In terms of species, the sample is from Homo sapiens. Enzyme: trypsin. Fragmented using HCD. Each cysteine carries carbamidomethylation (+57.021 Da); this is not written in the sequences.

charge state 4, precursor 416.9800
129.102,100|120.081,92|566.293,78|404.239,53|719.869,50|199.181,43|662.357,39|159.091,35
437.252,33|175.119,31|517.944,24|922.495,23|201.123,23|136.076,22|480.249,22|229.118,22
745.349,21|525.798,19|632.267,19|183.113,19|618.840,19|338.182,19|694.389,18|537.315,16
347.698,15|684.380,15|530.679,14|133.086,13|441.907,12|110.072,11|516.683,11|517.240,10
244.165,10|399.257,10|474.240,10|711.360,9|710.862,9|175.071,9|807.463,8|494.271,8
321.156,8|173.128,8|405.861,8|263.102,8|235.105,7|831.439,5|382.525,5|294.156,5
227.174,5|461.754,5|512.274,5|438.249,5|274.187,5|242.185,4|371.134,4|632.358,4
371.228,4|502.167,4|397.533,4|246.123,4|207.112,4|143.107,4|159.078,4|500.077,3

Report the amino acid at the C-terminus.
Arginine (R).

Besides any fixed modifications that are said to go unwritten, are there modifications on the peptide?
No modification to report.

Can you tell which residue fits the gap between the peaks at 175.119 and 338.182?
The difference is 163.063, which corresponds to tyrosine (Y), residue mass 163.063.

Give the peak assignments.
175.12 [y1]; 338.18 [y2]; 437.25 [y3]; 566.29 [y4]; 694.39 [y5]; 347.70 [y5(2+)]; 404.24 [y6(2+)]; 922.50 [y7]; 461.75 [y7(2+)]; 525.80 [y8(2+)]; 618.84 [y9(2+)]; 662.36 [y10(2+)]; 441.91 [y10(3+)]; 719.87 [y11(2+)]; 480.25 [y11(3+)]; 517.94 [y12(3+)]; 227.17 [b2]; 321.16 [y2-NH3]; 710.86 [y11-H2O(2+)]; 711.36 [y11-NH3(2+)]; 199.18 [a2]; 201.12 [internal LD-CO]; 229.12 [internal LD]; 242.19 [internal LK]; 371.23 [internal LKE]; 517.24 [internal DSWK]; 136.08 [immonium Y]; 159.09 [immonium W]

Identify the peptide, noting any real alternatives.
#1 LLDSWKDLKEVYR [0.99]